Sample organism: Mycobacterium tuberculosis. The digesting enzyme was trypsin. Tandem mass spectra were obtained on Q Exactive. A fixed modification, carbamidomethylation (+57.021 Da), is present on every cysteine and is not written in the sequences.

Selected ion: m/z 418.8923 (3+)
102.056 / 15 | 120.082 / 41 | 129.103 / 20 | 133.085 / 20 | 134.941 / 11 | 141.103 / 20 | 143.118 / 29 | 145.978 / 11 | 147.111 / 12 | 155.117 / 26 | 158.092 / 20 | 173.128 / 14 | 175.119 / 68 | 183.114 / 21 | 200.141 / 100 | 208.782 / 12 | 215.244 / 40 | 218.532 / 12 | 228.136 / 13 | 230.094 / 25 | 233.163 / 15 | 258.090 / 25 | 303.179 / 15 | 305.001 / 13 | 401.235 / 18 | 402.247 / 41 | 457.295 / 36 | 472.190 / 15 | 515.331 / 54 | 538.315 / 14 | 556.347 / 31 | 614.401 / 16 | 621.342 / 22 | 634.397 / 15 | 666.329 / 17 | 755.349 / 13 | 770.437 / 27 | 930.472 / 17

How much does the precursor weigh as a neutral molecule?
Neutral mass = 3 × (m/z − 1.00728) = 1253.655 Da.

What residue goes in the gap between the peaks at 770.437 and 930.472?
The peaks are 160.035 apart, matching cysteine (C) with carbamidomethylation with residue mass 160.031.

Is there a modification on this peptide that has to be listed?
The answer is no.

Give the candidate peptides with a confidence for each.
NIPCVDVPGKR
How sure: 0.99

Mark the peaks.
| m/z | ion |
|---|---|
| 200.141 | a2 |
| 175.119 | y1 |
| 457.295 | y4 |
| 556.347 | y5 |
| 770.437 | y7 |
| 158.092 | y1-NH3 |
| 930.472 | y8 |
| 228.136 | b2 |

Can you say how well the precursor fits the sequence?
The m/z calculates to 418.8923, so the error is 0.0 ppm.

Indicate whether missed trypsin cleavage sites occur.
Cleavage was missed after K10, for a total of 1.

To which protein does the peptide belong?
MCE-family protein MCE1F (mce1F, A0A655IHJ4), residues 371 to 381.

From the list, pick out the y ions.
y1, y4, y5, y7 and y8.